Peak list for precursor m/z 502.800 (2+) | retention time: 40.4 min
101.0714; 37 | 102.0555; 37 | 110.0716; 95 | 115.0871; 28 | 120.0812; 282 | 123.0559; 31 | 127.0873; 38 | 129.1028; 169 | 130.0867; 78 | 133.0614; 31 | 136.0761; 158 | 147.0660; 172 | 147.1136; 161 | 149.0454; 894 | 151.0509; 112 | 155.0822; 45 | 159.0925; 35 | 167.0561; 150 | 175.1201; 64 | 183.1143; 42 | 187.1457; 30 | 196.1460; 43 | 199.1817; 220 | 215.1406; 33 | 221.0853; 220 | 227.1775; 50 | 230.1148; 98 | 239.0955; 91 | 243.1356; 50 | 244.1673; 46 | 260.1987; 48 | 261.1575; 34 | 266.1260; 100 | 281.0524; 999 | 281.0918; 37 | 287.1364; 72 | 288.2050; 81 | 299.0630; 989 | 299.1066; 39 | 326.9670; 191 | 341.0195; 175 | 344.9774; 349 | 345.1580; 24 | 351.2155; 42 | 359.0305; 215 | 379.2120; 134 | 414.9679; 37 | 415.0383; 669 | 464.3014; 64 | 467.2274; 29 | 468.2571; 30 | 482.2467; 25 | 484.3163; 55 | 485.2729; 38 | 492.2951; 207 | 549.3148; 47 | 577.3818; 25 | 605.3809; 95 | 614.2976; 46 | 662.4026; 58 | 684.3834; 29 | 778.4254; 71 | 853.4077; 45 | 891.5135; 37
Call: ILGAHIIGPN (80%); alternatively none of these (20%)
Neutral mass: 1003.585 Da
What each peak is:
101.0714; 37 [unknown] | 102.0555; 37 [unknown] | 110.0716; 95 [Imm-H] | 115.0871; 28 [unknown] | 120.0812; 282 [unknown] | 123.0559; 31 [unknown] | 127.0873; 38 [unknown] | 129.1028; 169 [unknown] | 130.0867; 78 [unknown] | 133.0614; 31 [y1] | 136.0761; 158 [unknown] | 147.0660; 172 [unknown] | 147.1136; 161 [unknown] | 149.0454; 894 [unknown] | 151.0509; 112 [unknown] | 155.0822; 45 [unknown] | 159.0925; 35 [unknown] | 167.0561; 150 [unknown] | 175.1201; 64 [unknown] | 183.1143; 42 [unknown] | 187.1457; 30 [unknown] | 196.1460; 43 [unknown] | 199.1817; 220 [a2] | 215.1406; 33 [unknown] | 221.0853; 220 [unknown] | 227.1775; 50 [b2] | 230.1148; 98 [y2] | 239.0955; 91 [unknown] | 243.1356; 50 [unknown] | 244.1673; 46 [unknown] | 260.1987; 48 [unknown] | 261.1575; 34 [unknown] | 266.1260; 100 [unknown] | 281.0524; 999 [unknown] | 281.0918; 37 [unknown] | 287.1364; 72 [y3] | 288.2050; 81 [unknown] | 299.0630; 989 [unknown] | 299.1066; 39 [unknown] | 326.9670; 191 [unknown] | 341.0195; 175 [unknown] | 344.9774; 349 [unknown] | 345.1580; 24 [unknown] | 351.2155; 42 [unknown] | 359.0305; 215 [unknown] | 379.2120; 134 [unknown] | 414.9679; 37 [unknown] | 415.0383; 669 [unknown] | 464.3014; 64 [a5] | 467.2274; 29 [unknown] | 468.2571; 30 [unknown] | 482.2467; 25 [unknown] | 484.3163; 55 [unknown] | 485.2729; 38 [unknown] | 492.2951; 207 [b5] | 549.3148; 47 [unknown] | 577.3818; 25 [a6] | 605.3809; 95 [b6] | 614.2976; 46 [unknown] | 662.4026; 58 [unknown] | 684.3834; 29 [unknown] | 778.4254; 71 [y8] | 853.4077; 45 [unknown] | 891.5135; 37 [y9]

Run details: Species: Saccharomyces cerevisiae. Sample conditions: material: mitochondria; genotype: wild type; method: Orbitrap Exploris 480, DDA positive mode. Protease for the digest: trypsin. Precursor fragmentation: HCD.